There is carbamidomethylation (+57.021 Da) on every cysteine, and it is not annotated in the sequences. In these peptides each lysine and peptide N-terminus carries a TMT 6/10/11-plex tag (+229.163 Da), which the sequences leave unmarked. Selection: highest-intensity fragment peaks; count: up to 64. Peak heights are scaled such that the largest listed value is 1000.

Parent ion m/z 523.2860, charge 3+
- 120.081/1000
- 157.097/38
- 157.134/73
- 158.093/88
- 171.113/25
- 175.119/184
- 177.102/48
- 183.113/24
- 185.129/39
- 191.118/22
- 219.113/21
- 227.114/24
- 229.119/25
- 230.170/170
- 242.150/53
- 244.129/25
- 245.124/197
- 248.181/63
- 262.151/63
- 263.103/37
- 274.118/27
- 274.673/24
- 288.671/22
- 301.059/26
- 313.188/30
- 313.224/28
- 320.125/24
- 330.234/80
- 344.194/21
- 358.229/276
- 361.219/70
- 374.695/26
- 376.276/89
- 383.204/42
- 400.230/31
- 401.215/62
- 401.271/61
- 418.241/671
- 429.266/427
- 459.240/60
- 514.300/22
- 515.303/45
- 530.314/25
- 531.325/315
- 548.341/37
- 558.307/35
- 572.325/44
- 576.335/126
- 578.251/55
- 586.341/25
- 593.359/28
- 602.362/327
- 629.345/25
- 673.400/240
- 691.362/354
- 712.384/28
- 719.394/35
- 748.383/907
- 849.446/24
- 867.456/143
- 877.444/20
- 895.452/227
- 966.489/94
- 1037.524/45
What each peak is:
imm(F)	120.081
int GV	157.097
int AL-CO	157.134
y1-NH3	158.093
int LG	171.113
y1	175.119
int AL	185.129
int AF-CO	191.118
int AF	219.113
tag ion	230.170
int ALG	242.150
int GVS	244.129
y2-NH3	245.124
y2	262.151
int FD	263.103
int AALG	313.188
int FDG	320.125
a1	330.234
y3-NH3	344.194
b1	358.229
y3	361.219
y4-H2O	400.230
y4-NH3	401.215
a2	401.271
y4	418.241
b2	429.266
y5-NH3	514.300
y5	531.325
a3	548.341
b3	576.335
y6	602.362
y7	673.400
b4	691.362
b5	748.383
a6	867.456
b6-H2O	877.444
b6	895.452
b7	966.489
b8	1037.524
Leading candidate: QAFDGFAALGVSR (99%)
Modifications: only the fixed ones | Formula: C68[13C]4H111N18[15N]O20 | Calculated monoisotopic mass: 1566.8357 Da | Precursor mass error: +0.3 ppm | Bonds covered: 12 of 12 | Neutral mass: 1566.836 Da | Stretches of unproven order: none

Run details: Species of origin: Homo sapiens. Sample details: material: lung tissue; clinical group: never-smoker lung adenocarcinoma without EGFR or ALK alteration; extract: tryptic peptides, high-pH reversed-phase fraction, global proteome; fraction: 9. The protease used was trypsin. Precursors were fragmented using HCD; instrument: Q Exactive.